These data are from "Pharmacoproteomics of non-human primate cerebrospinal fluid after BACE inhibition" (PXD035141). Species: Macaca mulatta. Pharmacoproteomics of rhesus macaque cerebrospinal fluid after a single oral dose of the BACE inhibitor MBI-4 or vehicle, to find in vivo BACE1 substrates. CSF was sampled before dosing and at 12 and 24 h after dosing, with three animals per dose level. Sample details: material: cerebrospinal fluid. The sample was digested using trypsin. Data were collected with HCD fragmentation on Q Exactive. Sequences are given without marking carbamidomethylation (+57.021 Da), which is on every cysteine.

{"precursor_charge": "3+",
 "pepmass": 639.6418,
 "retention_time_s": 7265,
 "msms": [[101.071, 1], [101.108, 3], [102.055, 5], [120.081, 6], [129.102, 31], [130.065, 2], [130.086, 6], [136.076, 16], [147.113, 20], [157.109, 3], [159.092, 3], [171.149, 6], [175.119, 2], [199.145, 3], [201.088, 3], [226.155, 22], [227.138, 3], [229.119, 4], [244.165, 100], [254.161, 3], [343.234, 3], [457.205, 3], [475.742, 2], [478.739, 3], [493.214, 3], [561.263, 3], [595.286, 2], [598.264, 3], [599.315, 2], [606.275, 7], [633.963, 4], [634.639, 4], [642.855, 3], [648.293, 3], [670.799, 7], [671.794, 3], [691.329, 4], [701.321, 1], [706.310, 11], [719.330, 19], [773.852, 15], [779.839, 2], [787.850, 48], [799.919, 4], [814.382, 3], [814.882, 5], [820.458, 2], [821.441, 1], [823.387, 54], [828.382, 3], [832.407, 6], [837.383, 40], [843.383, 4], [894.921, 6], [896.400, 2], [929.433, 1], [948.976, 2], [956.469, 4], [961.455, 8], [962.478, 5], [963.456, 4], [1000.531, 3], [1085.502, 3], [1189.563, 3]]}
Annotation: y1 (147.11), y2 (244.17), y3 (343.23), y7 (843.38), y8 (956.47), y8^2 (478.74), y9 (1085.50), b2 (254.16), b4 (561.26), b5 (648.29), b6 (719.33), b7 (832.41), b8 (961.46), b10 (1189.56), b10^2 (595.29), b11^2 (670.80), b13^2 (787.85), b14^2 (837.38), y1-H2O (129.10), y1-NH3 (130.09), y2-H2O (226.16), y2-NH3 (227.14), y14-H2O^2 (823.39), b6-H2O (701.32), b14-H2O^2 (828.38), a6 (691.33), prec-NH3^3 (633.96), int. LD (229.12), imm(K) (101.11), imm(E) (102.06), imm(F) (120.08), imm(Y) (136.08)
Candidate sequences: {"RPCFSALELDEAYVPK and a sodium ion in place of a proton (+21.982 Da), position not fixed by the fragments": "90%"}